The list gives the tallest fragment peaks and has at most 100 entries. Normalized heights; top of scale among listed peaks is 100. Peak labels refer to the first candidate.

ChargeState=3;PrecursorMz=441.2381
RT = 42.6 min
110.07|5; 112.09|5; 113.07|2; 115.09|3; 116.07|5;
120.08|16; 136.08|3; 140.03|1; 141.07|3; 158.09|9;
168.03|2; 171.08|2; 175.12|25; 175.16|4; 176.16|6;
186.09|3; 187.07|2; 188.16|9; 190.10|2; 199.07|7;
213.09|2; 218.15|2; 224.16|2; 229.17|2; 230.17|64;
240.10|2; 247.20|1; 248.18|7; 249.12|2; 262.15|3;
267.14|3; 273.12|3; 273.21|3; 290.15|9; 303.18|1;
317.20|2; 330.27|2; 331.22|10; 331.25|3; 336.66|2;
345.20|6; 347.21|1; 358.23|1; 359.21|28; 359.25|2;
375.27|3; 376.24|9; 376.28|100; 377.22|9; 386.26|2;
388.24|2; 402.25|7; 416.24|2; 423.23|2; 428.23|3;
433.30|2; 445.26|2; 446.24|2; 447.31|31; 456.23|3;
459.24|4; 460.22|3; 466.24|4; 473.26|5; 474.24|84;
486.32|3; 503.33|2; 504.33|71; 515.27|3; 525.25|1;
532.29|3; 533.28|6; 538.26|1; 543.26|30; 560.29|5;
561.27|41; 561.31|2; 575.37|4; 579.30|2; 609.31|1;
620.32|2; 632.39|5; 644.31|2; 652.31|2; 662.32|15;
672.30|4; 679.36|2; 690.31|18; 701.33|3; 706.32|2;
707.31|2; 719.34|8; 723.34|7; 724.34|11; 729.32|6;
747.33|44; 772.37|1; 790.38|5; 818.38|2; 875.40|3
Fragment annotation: 376.28 is y1 | 447.31 is y2 | 224.16 is y2++ | 504.33 is y3 | 575.37 is y4 | 632.39 is y5 | 359.21 is b1 | 474.24 is b2 | 561.27 is b3 | 690.31 is b4 | 747.33 is b5 | 818.38 is b6 | 875.40 is b7 | 359.25 is y1-NH3 | 486.32 is y3-H2O | 456.23 is b2-H2O | 543.26 is b3-H2O | 672.30 is b4-H2O | 729.32 is b5-H2O | 331.22 is a1 | 446.24 is a2 | 533.28 is a3 | 662.32 is a4 | 719.34 is a5 | 790.38 is a6 | 186.09 is internal-GAG | 187.07 is internal-EG | 230.17 is intact tag
Top candidate: (tmt)-EN(deam)SEGAGAK(tmt), 99%
Formula: C49[13C]8H94N12[15N]2O21
Theoretical neutral mass: 1320.6927 Da
Precursor mass error: -0.2 ppm
Backbone bonds with an ion: 8 of 8
Taxon: Homo sapiens
Precursor neutral mass: 1320.692 Da
Order taken from the database: none

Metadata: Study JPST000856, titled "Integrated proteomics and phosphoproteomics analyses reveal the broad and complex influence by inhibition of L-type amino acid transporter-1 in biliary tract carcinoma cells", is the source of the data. The sample derives from Homo sapiens. Experimental condition: strain: KKU-213; material: biliary tract cancer cells; extract: whole proteome. Digestion of the proteins employed trypsin. The instrument in this experiment was Q Exactive.